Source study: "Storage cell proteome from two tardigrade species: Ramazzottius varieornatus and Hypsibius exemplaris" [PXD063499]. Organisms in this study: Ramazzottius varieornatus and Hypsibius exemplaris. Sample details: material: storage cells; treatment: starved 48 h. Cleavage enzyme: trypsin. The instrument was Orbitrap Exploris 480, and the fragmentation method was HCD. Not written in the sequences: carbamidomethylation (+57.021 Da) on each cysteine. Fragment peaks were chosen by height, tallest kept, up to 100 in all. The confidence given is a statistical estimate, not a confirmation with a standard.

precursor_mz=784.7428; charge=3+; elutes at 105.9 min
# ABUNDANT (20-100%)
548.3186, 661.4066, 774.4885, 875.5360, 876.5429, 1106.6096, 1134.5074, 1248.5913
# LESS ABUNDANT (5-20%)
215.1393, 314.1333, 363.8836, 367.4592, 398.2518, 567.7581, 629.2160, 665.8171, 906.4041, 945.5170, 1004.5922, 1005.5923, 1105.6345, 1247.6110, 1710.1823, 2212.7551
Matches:
- STEM[+15.9949]VARDVEITETLLPLYR (fairly confident, 90%)
Calculated monoisotopic mass: 2351.2043 Da
Precursor error: +1.0 ppm
Matched intensity: 68%
Cleavages seen: 8 of 19
Source protein: Vitellogenin (RvY_01073-1, A0A1D1UL42)
Taxon: Ramazzottius varieornatus
Neutral mass: 2351.207 Da
Identified fragments:
215.1393 → int IT
548.3186 → y_4
567.7581 → b_10++
661.4066 → y_5
665.8171 → b_12-H2O++
774.4885 → y_6
875.5360 → y_7
906.4041 → b_8
1004.5922 → y_8
1005.5923 → y_8 isotope
1105.6345 → y_9
1134.5074 → b_10
1247.6110 → b_11